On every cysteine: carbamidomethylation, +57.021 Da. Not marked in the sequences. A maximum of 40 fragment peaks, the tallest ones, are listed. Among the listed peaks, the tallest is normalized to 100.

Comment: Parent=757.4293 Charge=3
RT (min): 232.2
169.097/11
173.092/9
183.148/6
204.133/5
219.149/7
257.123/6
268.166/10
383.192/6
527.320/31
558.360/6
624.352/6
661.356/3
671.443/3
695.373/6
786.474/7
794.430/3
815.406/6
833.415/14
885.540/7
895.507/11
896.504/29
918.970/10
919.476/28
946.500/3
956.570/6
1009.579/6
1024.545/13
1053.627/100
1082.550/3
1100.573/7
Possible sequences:
1. TAIGSFQGALATVPAVDLGAAVIK (0.90)
Elemental formula: C103H172N26O31; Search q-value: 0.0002; Taxon: Pseudomonas putida
What each peak is:
169.097/11 (internal PA)
173.092/9 (b2+)
183.148/6 (?)
204.133/5 (?)
219.149/7 (?)
257.123/6 (internal QGA)
268.166/10 (b3-H2O+)
383.192/6 (internal PAVD)
527.320/31 (y11++)
558.360/6 (y6+)
624.352/6 (?)
661.356/3 (?)
671.443/3 (y7+)
695.373/6 (?)
786.474/7 (y8+)
794.430/3 (?)
815.406/6 (b9-H2O+)
833.415/14 (b9+)
885.540/7 (y9+)
895.507/11 (?)
896.504/29 (?)
918.970/10 (?)
919.476/28 (?)
946.500/3 (b10+)
956.570/6 (y10+)
1009.579/6 (?)
1024.545/13 (?)
1053.627/100 (y11+)
1082.550/3 (?)
1100.573/7 (b12-H2O+)

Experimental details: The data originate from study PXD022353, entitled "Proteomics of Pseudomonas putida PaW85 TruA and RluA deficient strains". The sample analysed here came from Pseudomonas putida KT2440. Conditions of this sample: strain: PaW85 (KT2440 isogenic); material: whole cells; genotype: truA deletion; medium: M9 glucose + casamino acids; time: mid-log phase. Digestion enzyme: trypsin. Instrument = LTQ Orbitrap XL.